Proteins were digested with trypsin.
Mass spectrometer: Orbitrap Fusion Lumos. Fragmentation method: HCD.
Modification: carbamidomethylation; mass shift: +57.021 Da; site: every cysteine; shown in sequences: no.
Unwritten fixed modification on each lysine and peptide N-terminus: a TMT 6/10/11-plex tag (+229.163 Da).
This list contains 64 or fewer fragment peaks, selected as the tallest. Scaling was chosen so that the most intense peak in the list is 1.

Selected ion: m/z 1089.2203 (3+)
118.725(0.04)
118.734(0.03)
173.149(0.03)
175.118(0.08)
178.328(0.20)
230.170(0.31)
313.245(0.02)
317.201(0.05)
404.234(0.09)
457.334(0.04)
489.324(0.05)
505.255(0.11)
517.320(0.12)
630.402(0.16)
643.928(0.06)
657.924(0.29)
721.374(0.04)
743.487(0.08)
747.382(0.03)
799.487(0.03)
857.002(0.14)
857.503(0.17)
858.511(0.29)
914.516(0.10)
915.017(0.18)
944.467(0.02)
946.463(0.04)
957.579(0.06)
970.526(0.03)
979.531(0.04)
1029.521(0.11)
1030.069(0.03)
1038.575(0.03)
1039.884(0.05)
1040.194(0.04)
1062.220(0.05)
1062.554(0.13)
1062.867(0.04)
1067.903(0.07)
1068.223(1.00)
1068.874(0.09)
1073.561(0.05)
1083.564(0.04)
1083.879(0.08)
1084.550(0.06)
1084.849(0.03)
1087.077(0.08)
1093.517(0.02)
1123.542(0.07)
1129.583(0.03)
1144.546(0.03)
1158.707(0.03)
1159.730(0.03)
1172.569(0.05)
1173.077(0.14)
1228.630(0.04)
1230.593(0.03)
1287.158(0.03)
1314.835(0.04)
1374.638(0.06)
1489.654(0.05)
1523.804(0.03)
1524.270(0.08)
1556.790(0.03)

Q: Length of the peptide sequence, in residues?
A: It has 24 residues.

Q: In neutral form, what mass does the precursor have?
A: It is 3264.639 Da, since (m/z − 1.00728) × 3 gives that value.

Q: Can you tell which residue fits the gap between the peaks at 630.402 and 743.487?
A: With a residue mass of 113.084, leucine or isoleucine (L/I) matches the gap of 113.085.

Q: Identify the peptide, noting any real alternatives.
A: SSILLDVKPWDDETDM(+15.99)AQLEACVR
Probability correct: 99%

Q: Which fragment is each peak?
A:
y1	175.12
whole tag	230.17
b1	317.20
b2	404.23
a3	489.32
y4	505.26
b3	517.32
b4	630.40
b8^2	657.92
b5	743.49
y6	747.38
b10^2	799.49
b11^2	857.00
b11^2 M+1	857.50
b6	858.51
b12^2	914.52
b12^2 M+1	915.02
b7	957.58
b13-17^2	970.53
b15^2	1087.08
y9	1093.52
y10-64	1144.55
b8	1314.84
y12-64	1374.64
y13-64	1489.65

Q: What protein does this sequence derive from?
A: Elongation factor 1-delta (EEF1D, P29692), residues 196 to 219.

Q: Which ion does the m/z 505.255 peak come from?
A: Ion y4 is the peak at m/z 505.255: the last 4 residues (ACVR), charge 1+.